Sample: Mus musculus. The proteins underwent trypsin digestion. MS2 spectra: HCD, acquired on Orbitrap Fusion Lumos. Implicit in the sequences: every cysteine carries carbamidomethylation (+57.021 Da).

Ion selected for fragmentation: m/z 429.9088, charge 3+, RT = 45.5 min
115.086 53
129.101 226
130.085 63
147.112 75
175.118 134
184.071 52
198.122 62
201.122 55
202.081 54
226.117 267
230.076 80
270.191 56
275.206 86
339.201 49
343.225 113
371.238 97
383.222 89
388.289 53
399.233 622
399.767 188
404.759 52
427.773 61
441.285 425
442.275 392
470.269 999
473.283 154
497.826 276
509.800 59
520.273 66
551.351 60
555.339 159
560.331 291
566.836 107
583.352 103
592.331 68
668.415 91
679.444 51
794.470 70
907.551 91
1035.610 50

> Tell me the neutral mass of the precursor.
Result 1286.705 Da; calc: (m/z − 1.00728) × 3.

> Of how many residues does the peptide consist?
Residues: 10.

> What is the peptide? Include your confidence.
NDIM[+15.9949]LLQLRR, confident

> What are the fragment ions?
y1	175.12
a2	202.08
b2	230.08
y5(2+)	343.23
y6(2+)	399.77
y7-CH4SO(2+)	441.29
y7(2+)	473.28
y5-NH3	668.42

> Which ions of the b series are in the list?
b2.

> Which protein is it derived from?
Cathepsin G (Ctsg, P28293), residues 107 to 116.

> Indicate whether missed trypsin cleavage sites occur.
The sequence shows 1: after R9.